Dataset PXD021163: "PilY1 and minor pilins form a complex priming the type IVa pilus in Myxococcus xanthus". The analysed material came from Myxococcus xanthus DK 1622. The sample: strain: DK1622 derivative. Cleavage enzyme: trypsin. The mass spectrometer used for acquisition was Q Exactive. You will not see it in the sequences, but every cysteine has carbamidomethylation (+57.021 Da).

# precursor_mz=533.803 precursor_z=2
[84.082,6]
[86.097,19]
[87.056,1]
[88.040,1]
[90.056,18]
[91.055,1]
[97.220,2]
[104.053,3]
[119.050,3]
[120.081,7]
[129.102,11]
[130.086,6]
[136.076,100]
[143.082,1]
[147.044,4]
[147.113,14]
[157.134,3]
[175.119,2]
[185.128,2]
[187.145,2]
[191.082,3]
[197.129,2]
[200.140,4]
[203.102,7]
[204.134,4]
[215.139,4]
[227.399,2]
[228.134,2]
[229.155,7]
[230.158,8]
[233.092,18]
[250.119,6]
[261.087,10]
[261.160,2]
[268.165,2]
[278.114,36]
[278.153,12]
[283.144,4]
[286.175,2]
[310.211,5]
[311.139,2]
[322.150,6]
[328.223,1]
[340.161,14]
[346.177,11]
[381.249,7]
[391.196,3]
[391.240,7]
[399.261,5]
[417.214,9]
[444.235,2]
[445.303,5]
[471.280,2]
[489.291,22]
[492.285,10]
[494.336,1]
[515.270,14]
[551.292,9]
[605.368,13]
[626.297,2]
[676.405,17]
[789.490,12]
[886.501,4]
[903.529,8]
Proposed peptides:
1. YNLALTLMK | 99%
Mods: none | Formula: C49H83N11O13S | Explained intensity: 64% | Source protein: Tetratricopeptide repeat protein (MXAN_2465, Q1D9I8)
Peak labels: 136.076 imm. Y; 278.114 b2; 86.097 imm. L/I; 676.405 y6; 147.113 y1; 605.368 y5; 789.490 y7; 278.153 y2; 129.102 y1-H2O; 346.177 internal TLM; 492.285 y4; 261.087 b2-NH3; 903.529 y8; 391.240 y3; 250.119 a2; 84.082 imm. K-NH3; 130.086 y1-NH3; 399.261 internal LALT; 310.211 internal LTL-H2O; 215.139 internal LT; 200.140 internal NL-CO; 886.501 y8-NH3; 104.053 imm. M; 157.134 internal LA-CO; 391.196 b3; 185.128 internal LA; 228.134 internal NL; 286.175 internal ALT; 197.129 internal LT-H2O; 268.165 internal ALT-H2O; 187.145 internal LT-CO; 87.056 imm. N; 328.223 internal LTL